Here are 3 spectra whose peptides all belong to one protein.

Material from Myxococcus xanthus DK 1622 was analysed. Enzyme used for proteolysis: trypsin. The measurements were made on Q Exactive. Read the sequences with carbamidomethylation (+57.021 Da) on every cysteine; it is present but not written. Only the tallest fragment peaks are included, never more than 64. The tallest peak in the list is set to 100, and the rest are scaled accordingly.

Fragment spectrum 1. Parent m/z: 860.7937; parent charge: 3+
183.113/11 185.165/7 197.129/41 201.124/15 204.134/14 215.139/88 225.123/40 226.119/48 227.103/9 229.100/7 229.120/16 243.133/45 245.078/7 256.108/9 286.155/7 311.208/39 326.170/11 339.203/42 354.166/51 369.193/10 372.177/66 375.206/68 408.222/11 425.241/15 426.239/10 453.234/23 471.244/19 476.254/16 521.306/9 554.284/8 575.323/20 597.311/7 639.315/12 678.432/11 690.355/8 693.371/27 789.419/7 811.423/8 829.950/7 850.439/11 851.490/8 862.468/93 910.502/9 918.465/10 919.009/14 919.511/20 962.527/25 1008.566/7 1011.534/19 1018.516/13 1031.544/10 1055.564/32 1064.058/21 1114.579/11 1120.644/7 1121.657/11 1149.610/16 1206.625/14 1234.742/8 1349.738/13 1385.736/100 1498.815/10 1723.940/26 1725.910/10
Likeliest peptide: EIEVWSLPGAIPEKIEVDVTPMK
Confidence: firm, 99%
Peak assignments: 1385.736 is y12, 862.468 is y16++, 215.139 is a2, 375.206 is y3, 372.177 is b3, 354.166 is b3-H2O, 226.119 is int(PGA), 243.133 is b2, 339.203 is int(LPGA), 225.123 is b2-H2O, 1055.564 is y19++, 693.371 is y12++, 1723.940 is y16, 962.527 is y18++, 453.234 is b4-H2O, 919.511 is y17++ isotope, 575.323 is y5, 471.244 is b4, 476.254 is y4, 229.120 is int(EV), 201.124 is int(SL), 919.009 is y17++, 639.315 is b5-H2O, 183.113 is int(SL-H2O), 1031.544 is y9, 1498.815 is y13, 918.465 is y8, 910.502 is y17-NH3++, 227.103 is int(PE), 690.355 is y6, 286.155 is int(VW), 789.419 is y7, 229.100 is int(PM)

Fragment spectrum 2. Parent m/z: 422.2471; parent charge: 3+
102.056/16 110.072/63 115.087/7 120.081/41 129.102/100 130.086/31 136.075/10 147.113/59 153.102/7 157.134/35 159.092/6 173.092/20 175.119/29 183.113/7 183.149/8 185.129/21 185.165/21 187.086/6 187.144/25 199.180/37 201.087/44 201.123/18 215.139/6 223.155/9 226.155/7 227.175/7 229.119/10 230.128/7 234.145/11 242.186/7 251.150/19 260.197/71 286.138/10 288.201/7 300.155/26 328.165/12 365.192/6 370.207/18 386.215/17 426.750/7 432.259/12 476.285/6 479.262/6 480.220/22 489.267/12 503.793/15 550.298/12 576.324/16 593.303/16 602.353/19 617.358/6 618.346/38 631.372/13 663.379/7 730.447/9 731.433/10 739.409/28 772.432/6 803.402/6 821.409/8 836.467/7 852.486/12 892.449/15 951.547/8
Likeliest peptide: IAEVLHINDLK
Confidence: firm, 99%
Peak assignments: 129.102 is y1-H2O, 260.197 is y2, 110.072 is imm. H, 147.113 is y1, 157.134 is a2, 130.086 is y1-NH3, 739.409 is y6, 300.155 is int(AEV), 480.220 is int(HIND), 185.129 is b2, 602.353 is y5, 370.207 is y6++, 102.056 is imm. E, 576.324 is y10++, 852.486 is y7, 489.267 is y4, 242.186 is y2-H2O, 426.750 is y7++, 663.379 is b6, 365.192 is int(HIN), 476.285 is y8++, 479.262 is int(EVLH)

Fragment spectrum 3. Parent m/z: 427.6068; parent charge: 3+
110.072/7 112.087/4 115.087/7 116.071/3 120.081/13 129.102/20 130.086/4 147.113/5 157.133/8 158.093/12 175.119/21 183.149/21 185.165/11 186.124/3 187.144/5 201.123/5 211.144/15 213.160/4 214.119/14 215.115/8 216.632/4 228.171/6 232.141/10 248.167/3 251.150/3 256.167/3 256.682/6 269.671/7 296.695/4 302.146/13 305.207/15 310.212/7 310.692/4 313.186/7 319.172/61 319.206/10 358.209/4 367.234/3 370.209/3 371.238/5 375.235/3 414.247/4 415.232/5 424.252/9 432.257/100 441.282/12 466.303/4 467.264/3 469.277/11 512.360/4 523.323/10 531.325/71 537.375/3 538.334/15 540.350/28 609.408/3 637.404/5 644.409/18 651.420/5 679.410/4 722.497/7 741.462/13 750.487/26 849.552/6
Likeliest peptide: VKVNVPLVLSGR
Confidence: good, 95%
Peak assignments: 432.257 is y4, 531.325 is y5, 319.172 is y3, 540.350 is b5, 750.487 is b7, 175.119 is y1, 644.409 is y6, 211.144 is b2-NH3, 214.119 is int(VN), 302.146 is y3-NH3, 741.462 is y7, 158.093 is y1-NH3, 441.282 is b4, 469.277 is y9-NH3++, 185.165 is int(LV-CO), 232.141 is y2, 523.323 is b5-NH3, 319.206 is b6++, 424.252 is b4-NH3, 215.115 is y2-NH3, 310.212 is b3-NH3, 722.497 is a7, 313.186 is int(VNV), 849.552 is b8, 228.171 is b2, 637.404 is b6, 371.238 is y7++, 415.232 is y4-NH3, 201.123 is int(LS), 512.360 is a5, 112.087 is imm. R-NH3, 213.160 is int(LV), 216.632 is y4++, 310.692 is b6-NH3++, 414.247 is y4-H2O, 186.124 is int(VN-CO), 367.234 is b7-NH3++, 609.408 is a6

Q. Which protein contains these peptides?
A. Large ribosomal subunit protein bL25 (rplY, Q1D293).

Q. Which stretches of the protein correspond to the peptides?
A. VKVNVPLVLSGR (105-116), EIEVWSLPGAIPEKIEVDVTPMK (132-154), IAEVLHINDLK (155-165).

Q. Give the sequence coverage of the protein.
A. 46 of 220 amino acid residues (21%).